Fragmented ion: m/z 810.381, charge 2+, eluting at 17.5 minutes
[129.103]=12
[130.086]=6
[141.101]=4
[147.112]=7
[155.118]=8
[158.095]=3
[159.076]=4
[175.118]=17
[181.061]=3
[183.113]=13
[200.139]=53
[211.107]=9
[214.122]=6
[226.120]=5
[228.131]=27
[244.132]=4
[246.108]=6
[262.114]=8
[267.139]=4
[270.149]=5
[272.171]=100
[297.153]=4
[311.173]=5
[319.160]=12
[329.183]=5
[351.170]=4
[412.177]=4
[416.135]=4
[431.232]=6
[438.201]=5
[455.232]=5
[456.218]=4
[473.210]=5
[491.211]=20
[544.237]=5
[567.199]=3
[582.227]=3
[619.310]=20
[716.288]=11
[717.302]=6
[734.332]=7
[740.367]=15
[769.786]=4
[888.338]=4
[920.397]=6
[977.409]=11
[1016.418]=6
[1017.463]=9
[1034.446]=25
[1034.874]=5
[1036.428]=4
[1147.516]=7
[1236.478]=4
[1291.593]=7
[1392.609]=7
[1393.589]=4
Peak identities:
* 147.11 = y_1
* 319.16 = y_3
* 491.21 = y_5
* 619.31 = y_6
* 734.33 = y_7
* 920.40 = y_9
* 977.41 = y_10
* 1034.45 = y_11
* 1147.52 = y_12
* 1291.59 = y_14
* 1392.61 = y_15
* 228.13 = b_2
* 329.18 = b_3
* 129.10 = y_1-H2O
* 130.09 = y_1-NH3
* 244.13 = y_2-H2O
* 717.30 = y_7-NH3
* 1016.42 = y_11-H2O
* 211.11 = b_2-NH3
* 311.17 = b_3-H2O
* 455.23 = b_5-H2O
* 740.37 = b_9-NH3
* 200.14 = a_2
* 159.08 = TG internal
* 246.11 = TGS internal
Possible peptides:
1) NLTGSLGGGEDKGDGDK (0.99)
Molecular formula: C64H106N20O29
Bond coverage: 11 of 16
Protein: Complexin-3 (Cplx3, Q8R1B5)
Measured neutral mass: 1618.747 Da
Order not fixed by the main ion series: N1-L2, G4-S5, G9-E10, G13-D14, G15-D16

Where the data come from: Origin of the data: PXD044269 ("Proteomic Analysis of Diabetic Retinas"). The sample was prepared from Mus musculus. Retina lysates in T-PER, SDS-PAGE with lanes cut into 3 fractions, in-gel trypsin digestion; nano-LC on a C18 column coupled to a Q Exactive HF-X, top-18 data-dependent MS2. Experimental condition: strain: C57BL/6J; material: retina; extract: global proteome (no glycan enrichment). Proteins were proteolysed with trypsin.